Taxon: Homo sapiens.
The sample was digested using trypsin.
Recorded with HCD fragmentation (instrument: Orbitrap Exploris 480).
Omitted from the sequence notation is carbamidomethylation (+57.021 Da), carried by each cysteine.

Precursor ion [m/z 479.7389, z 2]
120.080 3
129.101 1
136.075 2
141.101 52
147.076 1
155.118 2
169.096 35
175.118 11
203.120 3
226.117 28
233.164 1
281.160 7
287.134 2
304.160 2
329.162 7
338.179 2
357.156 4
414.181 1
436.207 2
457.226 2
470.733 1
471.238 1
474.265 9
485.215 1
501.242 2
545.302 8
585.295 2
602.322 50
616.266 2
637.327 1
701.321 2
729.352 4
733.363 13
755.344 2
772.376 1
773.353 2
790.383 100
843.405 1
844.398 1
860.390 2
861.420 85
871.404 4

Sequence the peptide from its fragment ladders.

Neutral precursor mass: 957.463 Da, from m/z 479.7389 at charge 2+.

y ladder, read from the C-terminal end, beginning with water plus a proton (19.018):
y1 175.118: +156.100 = R
y2 304.160: +129.042 = E
y4 474.265: +170.105 = a gap that could be A + V, or G + L/I
y5 545.302: +71.037 = A
y6 602.322: +57.020 = G
y7 733.363: +131.041 = M
y8 790.383: +57.020 = G
y9 861.420: +71.037 = A
Going from the last y ion to the whole peptide (MH+): 97.05 = P

We read the b series from the N-terminus, starting from a proton (1.007):
b2 169.096: +168.089 = a gap that could be A + P
b3 226.117: +57.021 = G
b4 357.156: +131.039 = M
b5 414.181: +57.025 = G
b6 485.215: +71.034 = A

Together the steps give PAGMGA[170.105 Da]ER, with each open stretch written as its mass.

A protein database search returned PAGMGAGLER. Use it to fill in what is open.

170.105 = GL (calculated 170.106)
Total: 957.470 Da calculated, 957.463 Da from the precursor.

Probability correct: 99%
Fragment ions: 790.383 is y8 | 861.420 is y9 | 141.101 is a2 | 602.322 is y6 | 169.096 is b2 | 226.117 is b3 | 733.363 is y7 | 175.118 is y1 | 474.265 is y4 | 545.302 is y5 | 329.162 is a4 | 357.156 is b4 | 585.295 is y6-17 | 773.353 is y8-17 | 287.134 is y2-17 | 304.160 is y2 | 414.181 is b5 | 471.238 is parent-18(2+) isotope | 772.376 is y8-18 | 844.398 is y9-17 | 485.215 is b6 | 843.405 is y9-18 | 470.733 is parent-18(2+)